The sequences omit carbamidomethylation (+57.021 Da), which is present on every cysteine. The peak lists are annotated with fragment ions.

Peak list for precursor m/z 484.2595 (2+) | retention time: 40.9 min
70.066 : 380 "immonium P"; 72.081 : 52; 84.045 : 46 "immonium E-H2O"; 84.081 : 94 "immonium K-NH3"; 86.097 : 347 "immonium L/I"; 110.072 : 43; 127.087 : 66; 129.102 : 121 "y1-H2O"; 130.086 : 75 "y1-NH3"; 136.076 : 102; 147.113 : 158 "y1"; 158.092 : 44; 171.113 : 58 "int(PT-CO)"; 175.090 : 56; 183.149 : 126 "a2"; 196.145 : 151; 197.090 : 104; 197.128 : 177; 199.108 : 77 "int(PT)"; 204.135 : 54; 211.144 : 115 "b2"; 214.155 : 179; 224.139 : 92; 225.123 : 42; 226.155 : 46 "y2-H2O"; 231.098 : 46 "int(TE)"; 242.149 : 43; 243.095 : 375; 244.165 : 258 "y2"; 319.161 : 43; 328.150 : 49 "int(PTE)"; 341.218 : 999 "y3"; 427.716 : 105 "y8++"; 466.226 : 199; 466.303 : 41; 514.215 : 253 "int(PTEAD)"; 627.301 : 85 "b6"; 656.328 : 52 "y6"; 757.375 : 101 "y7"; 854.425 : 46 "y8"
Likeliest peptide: LPTEADPPK (very strong, 99%)
Modified residues: none | Theoretical neutral mass: 966.5022 Da | Mass error: +2.3 ppm | Matched intensity: 66% | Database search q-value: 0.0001 | Protein: Protein F37C4.5 (CELE_ZK1055.7, O76449) | Protein positions: 79-87 | Protein's organism: Caenorhabditis elegans | Order not shown by the fragments: E4-D6

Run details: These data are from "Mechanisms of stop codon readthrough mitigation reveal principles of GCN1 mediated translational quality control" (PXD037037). Organisms in this study: Caenorhabditis elegans and Homo sapiens. Proteolysis was carried out with trypsin. Recorded with HCD fragmentation (instrument: Q Exactive HF).